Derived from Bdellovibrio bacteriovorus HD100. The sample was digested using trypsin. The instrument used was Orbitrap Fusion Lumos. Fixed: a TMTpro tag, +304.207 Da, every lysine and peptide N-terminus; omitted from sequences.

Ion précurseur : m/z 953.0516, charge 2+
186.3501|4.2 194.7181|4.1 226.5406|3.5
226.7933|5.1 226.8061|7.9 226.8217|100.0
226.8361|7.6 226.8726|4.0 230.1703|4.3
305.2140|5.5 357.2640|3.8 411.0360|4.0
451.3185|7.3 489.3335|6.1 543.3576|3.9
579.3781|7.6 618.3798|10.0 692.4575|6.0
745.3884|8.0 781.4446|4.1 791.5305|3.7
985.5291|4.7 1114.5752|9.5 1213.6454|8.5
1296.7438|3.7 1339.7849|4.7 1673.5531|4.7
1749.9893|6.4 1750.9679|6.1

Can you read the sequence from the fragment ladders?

Converting the precursor at m/z 953.0516 (2+) to neutral mass gives 1904.089 Da.

Start at 19.018 (water plus a proton) and follow the y series from the C-terminus:
y1 451.3185: +432.3007 = K(+304.21)
y2 579.3781: +128.0596 = Q
y3 692.4575: +113.0794 = L/I
y4 791.5305: +99.0730 = V
Interval from the last y ion to the full peptide (MH+): 1113.57 = unidentified residues

b ions, from the N-terminus, starting at a proton (1.007):
b2 489.3335: +488.3262 = possibly A + L/I, after taking off the terminal +304.21
b3 618.3798: +129.0463 = E
b4 781.4446: +163.0648 = Y
b6 985.5291: +204.0845 = possibly F + G
b7 1114.5752: +129.0461 = E
b8 1213.6454: +99.0702 = V
(MH+ - H2O) less the final b ion: 673.44 = unidentified residues

Together the steps give [gap 488.3262]EY[gap 204.0845]EVLQK, with each open stretch written as its mass. Any L could be I.

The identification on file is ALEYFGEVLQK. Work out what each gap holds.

Gap 488.3262 -> (+304.21)-AL (488.328)
Gap 204.0845 -> FG (204.090)
Calculated mass 1904.090 Da; observed 1904.089 Da.

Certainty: 99%
Ion assignments: {"451.3185": "y(1)", "579.3781": "y(2)", "692.4575": "y(3)", "791.5305": "y(4)", "489.3335": "b(2)", "618.3798": "b(3)", "781.4446": "b(4)", "985.5291": "b(6)", "1114.5752": "b(7)", "1213.6454": "b(8)", "305.2140": "intact tag"}